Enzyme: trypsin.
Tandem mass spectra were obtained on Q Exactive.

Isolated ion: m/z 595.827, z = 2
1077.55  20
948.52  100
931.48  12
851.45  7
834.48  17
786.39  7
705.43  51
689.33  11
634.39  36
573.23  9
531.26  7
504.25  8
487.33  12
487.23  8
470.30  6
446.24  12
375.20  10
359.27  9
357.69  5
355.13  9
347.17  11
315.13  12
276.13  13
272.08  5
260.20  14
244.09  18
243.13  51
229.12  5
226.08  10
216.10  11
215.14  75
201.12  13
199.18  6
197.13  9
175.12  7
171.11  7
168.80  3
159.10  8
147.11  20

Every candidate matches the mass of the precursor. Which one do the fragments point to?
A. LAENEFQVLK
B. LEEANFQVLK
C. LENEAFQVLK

C fits best. b and y ions with a match: 6 for A, 8 for B and 10 for C.

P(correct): 90%
Interpreted peaks: 147.11 y1; 215.14 a2; 216.10 int EN-CO; 226.08 int EN-H2O; 243.13 b2; 244.09 int EN; 260.20 y2; 276.13 int FQ; 315.13 int NEA; 347.17 int AFQ; 359.27 y3; 375.20 int FQV; 446.24 int AFQV; 470.30 y4-NH3; 487.33 y4; 634.39 y5; 705.43 y6; 834.48 y7; 931.48 y8-NH3; 948.52 y8; 1077.55 y9